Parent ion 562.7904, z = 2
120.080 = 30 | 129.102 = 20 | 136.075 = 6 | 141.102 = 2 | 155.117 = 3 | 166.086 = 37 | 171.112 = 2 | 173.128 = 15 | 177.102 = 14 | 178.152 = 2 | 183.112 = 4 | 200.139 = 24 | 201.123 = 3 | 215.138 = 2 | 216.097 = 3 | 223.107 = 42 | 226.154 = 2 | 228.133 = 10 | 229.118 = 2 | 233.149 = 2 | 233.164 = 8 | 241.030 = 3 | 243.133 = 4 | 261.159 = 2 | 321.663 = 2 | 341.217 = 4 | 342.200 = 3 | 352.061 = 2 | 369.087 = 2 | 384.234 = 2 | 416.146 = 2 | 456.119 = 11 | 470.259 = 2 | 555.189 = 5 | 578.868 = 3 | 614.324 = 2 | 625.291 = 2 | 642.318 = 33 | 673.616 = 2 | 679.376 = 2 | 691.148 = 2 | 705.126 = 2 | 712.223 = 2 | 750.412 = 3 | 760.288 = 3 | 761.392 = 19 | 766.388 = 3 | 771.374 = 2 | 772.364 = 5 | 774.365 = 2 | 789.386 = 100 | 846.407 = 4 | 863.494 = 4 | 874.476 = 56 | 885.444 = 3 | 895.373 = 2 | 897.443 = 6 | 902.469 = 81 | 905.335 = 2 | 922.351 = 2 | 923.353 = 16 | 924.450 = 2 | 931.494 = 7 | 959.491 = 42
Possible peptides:
  NLREEFIGF (99%)
Calculated monoisotopic mass: 1123.5662 Da; Precursor mass error: +0.0 ppm; Share of listed intensity explained: 75%; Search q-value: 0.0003; Residues the ladder does not order: N1-L2
Matched peaks: y1 (166.086), y2 (223.107), y7 (897.443), b2 (228.133), b3 (384.234), b5 (642.318), b5(2+) (321.663), b6 (789.386), b7 (902.469), b8 (959.491), b5-17 (625.291), b6-18 (771.374), b6-17 (772.364), b7-17 (885.444), a2 (200.139), a5 (614.324), a6 (761.392), a7 (874.476), a8 (931.494), int IG (171.112), int FI-28 (233.164), int FI (261.159), immonium F (120.080)

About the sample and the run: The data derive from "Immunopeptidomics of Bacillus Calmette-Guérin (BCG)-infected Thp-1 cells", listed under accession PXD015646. The sample: organism: Homo sapiens infected with Mycobacterium bovis BCG; strain: THP-1; material: macrophage-like cells (PMA-differentiated); treatment: infection with BCG-GFP; extract: HLA class I-bound peptides (W6/32 immunoprecipitation); fraction: pooled odd HPLC fractions. Protease digestion: not performed. The instrument was Orbitrap Fusion Lumos.